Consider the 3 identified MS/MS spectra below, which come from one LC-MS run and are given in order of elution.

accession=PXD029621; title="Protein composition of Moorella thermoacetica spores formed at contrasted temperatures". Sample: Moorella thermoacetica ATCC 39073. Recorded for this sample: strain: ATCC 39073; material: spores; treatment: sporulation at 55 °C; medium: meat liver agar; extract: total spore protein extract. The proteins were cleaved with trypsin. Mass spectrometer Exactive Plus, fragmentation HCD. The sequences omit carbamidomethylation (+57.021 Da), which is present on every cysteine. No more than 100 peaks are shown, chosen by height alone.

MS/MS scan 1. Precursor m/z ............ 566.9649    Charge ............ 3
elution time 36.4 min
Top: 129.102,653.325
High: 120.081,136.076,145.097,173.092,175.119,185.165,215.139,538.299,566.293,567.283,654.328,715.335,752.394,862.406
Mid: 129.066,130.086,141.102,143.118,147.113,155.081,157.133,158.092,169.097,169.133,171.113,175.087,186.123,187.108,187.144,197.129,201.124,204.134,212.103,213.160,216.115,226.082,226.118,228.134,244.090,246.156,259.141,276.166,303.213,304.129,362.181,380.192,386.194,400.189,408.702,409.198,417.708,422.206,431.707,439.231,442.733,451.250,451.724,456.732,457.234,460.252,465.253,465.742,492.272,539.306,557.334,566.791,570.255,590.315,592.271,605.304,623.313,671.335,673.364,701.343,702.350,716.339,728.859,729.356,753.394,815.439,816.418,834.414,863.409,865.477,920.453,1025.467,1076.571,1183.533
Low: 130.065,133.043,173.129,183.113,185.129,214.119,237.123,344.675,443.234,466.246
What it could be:
#1 EIHKDPNLVDVYTR 99%
Chemical formula: C75H119N21O24; Monoisotopic mass: 1697.8737 Da
Annotation:
653.325: y5
136.076: immonium Y
175.119: y1
752.394: y6
538.299: y4
215.139: a2
654.328: y5+i
439.231: y3
539.306: y4+i
605.304: b5-18
753.394: y6+i
362.181: b3-18
465.742: b8-17(2+)
865.477: y7
702.350: b6-18
408.702: b7-18(2+)
380.192: b3
259.141: y2-17
409.198: b7-17(2+)
834.414: b7
158.092: y1-17
276.166: y2
422.206: y3-17
623.313: b5
1076.571: y9
417.708: b7(2+)
466.246: b8-17(2+)+i

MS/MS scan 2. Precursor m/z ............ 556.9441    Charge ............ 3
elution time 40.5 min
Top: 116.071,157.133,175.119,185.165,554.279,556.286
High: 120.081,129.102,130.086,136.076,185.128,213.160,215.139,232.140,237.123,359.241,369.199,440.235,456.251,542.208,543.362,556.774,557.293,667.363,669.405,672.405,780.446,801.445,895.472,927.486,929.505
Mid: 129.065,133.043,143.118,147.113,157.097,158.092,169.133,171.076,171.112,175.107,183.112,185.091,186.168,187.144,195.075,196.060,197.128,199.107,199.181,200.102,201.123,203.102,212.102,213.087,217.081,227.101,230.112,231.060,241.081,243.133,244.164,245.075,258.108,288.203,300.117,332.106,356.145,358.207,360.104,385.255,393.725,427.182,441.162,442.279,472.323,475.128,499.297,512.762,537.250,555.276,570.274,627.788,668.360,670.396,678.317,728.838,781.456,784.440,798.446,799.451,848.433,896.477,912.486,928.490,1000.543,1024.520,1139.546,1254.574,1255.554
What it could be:
#1 VLTTDDEDLLNAHGR 99%
Chemical formula: C69H113N21O27; Monoisotopic mass: 1667.8115 Da
Annotation:
185.165: a2
554.279: y5
175.119: y1
667.363: y6
213.160: b2
232.140: y2
440.235: y4
780.446: y7
369.199: y3
895.472: y8
1254.574: y11
1139.546: y10
1024.520: y9
678.317: y12(2+)
360.104: int DDE
627.788: y11(2+)
896.477: y8+i
728.838: y13(2+)
186.168: a2+i
332.106: int TDD
475.128: int DDED
158.092: y1-17
570.274: y10(2+)
781.456: y7+i
537.250: y5-17
512.762: y9(2+)
Likely interfering peptide: AIEEGLNPIR, 2+, precursor 556.31. Ions: b2 185.128, y2 288.203, y3 385.255, y4 499.297, y6 669.405, y7 798.446, y8 927.486

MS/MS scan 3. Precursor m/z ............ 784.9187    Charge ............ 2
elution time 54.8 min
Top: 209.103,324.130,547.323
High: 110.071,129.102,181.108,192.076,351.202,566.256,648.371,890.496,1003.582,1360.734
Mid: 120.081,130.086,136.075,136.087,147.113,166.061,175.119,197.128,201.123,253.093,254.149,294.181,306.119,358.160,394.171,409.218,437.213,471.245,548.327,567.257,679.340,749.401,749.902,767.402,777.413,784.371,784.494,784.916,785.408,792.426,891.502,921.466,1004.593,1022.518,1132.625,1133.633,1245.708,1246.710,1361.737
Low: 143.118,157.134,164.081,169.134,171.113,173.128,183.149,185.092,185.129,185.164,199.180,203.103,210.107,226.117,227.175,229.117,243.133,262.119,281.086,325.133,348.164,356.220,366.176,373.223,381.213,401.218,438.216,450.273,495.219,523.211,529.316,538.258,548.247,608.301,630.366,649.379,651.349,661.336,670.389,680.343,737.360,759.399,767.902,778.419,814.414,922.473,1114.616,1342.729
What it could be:
#1 AHDLEIIETPVGFK 99%
Chemical formula: C72H113N17O22; Monoisotopic mass: 1567.8246 Da
Annotation:
209.103: b2
324.130: b3
547.323: y5
566.256: b5
1360.734: y12
890.496: y8
129.102: y1-18
648.371: y6
110.071: immonium H
1003.582: y9
181.108: a2
351.202: y3
679.340: b6
437.213: b4
1132.625: y10
777.413: y7
120.081: immonium F
1245.708: y11
147.113: y1
1361.737: y12+i
749.401: y13(2+)
253.093: int HD
306.119: b3-18
784.916: prec(2+)
130.086: y1-17
548.327: y5+i
792.426: b7
1004.593: y9+i
891.502: y8+i
1133.633: y10+i
409.218: a4
1246.710: y11+i
358.160: int DLE
749.902: y13(2+)+i
471.245: int DLEI
294.181: y2
254.149: int PVG
921.466: b8
201.123: int DL-28
197.128: int PV
1022.518: b9
567.257: b5+i
325.133: b3+i
538.258: a5
495.219: int HDLE
759.399: y7-18
210.107: b2+i
243.133: int LE
778.419: y7+i
649.379: y6+i
401.218: int PVGF
229.117: int DL
169.134: int PV-28
651.349: a6
199.180: int II-28
680.343: b6+i
548.247: b5-18
1114.616: y10-18
356.220: int LEI
922.473: b8+i
366.176: int HDL
450.273: y4
630.366: y6-18
1342.729: y12-18
661.336: b6-18
227.175: int II
438.216: b4+i